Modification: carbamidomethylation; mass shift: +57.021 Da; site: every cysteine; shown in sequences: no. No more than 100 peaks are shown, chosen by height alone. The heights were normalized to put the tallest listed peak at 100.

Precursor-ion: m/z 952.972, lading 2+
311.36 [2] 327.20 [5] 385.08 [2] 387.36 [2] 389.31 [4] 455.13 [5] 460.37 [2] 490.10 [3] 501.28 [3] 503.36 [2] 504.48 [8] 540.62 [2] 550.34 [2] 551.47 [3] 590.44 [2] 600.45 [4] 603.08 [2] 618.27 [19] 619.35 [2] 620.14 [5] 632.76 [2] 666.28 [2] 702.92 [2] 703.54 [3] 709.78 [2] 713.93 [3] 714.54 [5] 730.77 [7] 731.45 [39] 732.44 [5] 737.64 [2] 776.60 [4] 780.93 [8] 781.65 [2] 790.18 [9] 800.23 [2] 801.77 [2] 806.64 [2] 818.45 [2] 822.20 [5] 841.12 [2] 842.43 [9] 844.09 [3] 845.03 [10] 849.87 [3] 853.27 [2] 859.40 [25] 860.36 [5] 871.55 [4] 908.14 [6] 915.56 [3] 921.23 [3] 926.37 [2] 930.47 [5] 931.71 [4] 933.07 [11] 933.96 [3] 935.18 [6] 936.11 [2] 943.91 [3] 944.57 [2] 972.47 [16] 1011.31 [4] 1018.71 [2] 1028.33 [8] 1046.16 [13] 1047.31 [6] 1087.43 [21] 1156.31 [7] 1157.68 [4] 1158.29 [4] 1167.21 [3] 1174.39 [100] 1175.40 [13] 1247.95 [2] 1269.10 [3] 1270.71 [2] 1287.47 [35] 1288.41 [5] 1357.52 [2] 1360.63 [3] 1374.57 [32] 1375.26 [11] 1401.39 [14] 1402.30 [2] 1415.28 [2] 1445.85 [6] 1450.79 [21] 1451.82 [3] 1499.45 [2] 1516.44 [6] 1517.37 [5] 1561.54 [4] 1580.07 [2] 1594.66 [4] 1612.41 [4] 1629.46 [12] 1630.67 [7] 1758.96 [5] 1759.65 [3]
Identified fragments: 859.40 y7+ | 972.47 y8+ | 1087.43 y9+ | 1450.79 y12+ | 327.20 b2+ | 455.13 b3+ | 933.07 b7+ | 1046.16 b8+ | 1401.39 b11+ | 1516.44 b12+ | 1629.46 b13+ | 842.43 y7-NH3+ | 780.93 y13-H2O++ | 800.23 b6-H2O+ | 1028.33 b8-H2O+ | 1499.45 b12-NH3+ | 618.27 y5+ or b4+ | 731.45 y6+ or b5+ | 790.18 a6+ or y13++ | 1174.39 y10+ or b9+ | 1287.47 y11+ or b10+ | 943.91 p-H2O++ | 860.36 y7+ iso1 | 933.96 b7+ iso1 | 1047.31 b8+ iso1 | 1402.30 b11+ iso1 | 1451.82 y12+ iso1 | 1517.37 b12+ iso1
Sequence: YYQYLSDLQLNDIEK
Probability: 99%
Alternative assignments: none
Elemental formula: C87H129N19O29; Matched intensity: 58%; Species: Acetobacterium wieringae; Stretches of unproven order: Y4-S6, Q9-N11, E14-K15

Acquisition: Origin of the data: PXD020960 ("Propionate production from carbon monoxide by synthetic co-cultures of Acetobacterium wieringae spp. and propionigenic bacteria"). Species listed for the study: Acetobacterium wieringae and Anaerotignum neopropionicum DSM 3847. Protease for the digest: trypsin. Mass spectrometer: LTQ Orbitrap. Fragmentation method: CID. Fragment tolerance: 0.5 m/z.